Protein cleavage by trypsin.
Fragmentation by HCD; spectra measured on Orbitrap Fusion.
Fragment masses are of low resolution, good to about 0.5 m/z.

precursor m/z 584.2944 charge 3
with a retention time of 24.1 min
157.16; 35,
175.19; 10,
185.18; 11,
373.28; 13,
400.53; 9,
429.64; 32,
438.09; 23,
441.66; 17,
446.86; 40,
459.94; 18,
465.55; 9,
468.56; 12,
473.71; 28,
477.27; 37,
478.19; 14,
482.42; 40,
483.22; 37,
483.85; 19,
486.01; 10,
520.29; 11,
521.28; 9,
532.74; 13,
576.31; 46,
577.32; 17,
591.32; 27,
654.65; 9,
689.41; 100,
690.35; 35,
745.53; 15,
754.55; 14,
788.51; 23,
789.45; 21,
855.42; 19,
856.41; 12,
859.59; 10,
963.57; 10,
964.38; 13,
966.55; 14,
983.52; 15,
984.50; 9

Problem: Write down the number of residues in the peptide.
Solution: 16 residues long.

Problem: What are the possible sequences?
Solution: NQHPPGNM[+15.9949]AVLVNSTR, probability 99%

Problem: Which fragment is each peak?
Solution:
- y1, 175.19
- y5, 576.31
- y6, 689.41
- y7, 788.51
- y8, 859.59
- b7++, 373.28
- b8++, 446.86
- b9, 963.57
- b9++, 482.42
- y1-H2O, 157.16
- y4 or b4, 477.27
- y5 M+1, 577.32
- y6 M+1, 690.35

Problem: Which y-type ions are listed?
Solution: y1, y5, y6, y7 and y8.

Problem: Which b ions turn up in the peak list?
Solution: b7, b8 and b9.

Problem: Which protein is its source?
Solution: Alcohol dehydrogenase (adhA, Q49134), residues 399 to 414.